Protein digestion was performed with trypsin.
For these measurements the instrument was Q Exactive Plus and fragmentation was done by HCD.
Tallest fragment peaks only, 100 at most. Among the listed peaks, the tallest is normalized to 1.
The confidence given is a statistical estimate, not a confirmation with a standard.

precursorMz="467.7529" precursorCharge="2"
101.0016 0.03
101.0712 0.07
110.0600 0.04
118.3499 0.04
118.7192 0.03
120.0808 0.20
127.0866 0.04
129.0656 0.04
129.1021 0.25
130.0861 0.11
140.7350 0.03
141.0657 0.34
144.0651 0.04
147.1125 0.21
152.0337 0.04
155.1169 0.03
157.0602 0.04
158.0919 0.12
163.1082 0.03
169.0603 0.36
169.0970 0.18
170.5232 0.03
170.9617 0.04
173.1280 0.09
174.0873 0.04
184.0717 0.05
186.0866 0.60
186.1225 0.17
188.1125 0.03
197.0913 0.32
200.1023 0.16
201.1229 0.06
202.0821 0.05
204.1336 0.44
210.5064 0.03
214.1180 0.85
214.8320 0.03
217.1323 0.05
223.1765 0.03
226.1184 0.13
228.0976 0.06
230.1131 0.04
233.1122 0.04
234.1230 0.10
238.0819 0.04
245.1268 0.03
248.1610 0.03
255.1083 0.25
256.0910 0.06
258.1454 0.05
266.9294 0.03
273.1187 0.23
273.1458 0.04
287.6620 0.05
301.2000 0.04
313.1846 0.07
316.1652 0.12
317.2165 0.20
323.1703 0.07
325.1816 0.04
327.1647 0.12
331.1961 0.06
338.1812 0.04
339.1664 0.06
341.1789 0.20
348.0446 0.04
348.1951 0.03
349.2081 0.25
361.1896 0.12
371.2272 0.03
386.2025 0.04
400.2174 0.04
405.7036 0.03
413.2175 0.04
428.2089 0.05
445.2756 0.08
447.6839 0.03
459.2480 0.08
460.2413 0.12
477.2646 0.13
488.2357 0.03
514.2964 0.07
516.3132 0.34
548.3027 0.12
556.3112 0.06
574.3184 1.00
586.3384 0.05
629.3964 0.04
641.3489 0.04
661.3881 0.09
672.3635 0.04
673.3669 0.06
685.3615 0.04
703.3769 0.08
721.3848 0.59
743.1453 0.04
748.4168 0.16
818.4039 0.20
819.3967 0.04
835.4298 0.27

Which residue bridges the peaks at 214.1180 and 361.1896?
The gap comes to 147.0716. The residue that fits is phenylalanine (F), residue mass 147.0684.

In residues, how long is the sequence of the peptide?
Residues: 8.

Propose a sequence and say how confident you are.
VNFPQTTK
Confidence: firm

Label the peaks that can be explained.
- 147.1125: y(1)
- 248.1610: y(2)
- 349.2081: y(3)
- 477.2646: y(4)
- 574.3184: y(5)
- 287.6620: y(5)++
- 721.3848: y(6)
- 835.4298: y(7)
- 214.1180: b(2)
- 361.1896: b(3)
- 129.1021: y(1)-H2O
- 130.0861: y(1)-NH3
- 331.1961: y(3)-H2O
- 460.2413: y(4)-NH3
- 556.3112: y(5)-H2O
- 703.3769: y(6)-H2O
- 818.4039: y(7)-NH3
- 197.0913: b(2)-NH3
- 186.1225: a(2)
- 217.1323: int(FP-CO)
- 226.1184: int(PQ)
- 230.1131: int(QT)
- 245.1268: int(FP)
- 327.1647: int(PQT)
- 101.0712: imm. Q
- 120.0808: imm. F

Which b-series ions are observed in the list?
b2 and b3.

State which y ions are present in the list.
y1, y2, y3, y4, y5, y6 and y7.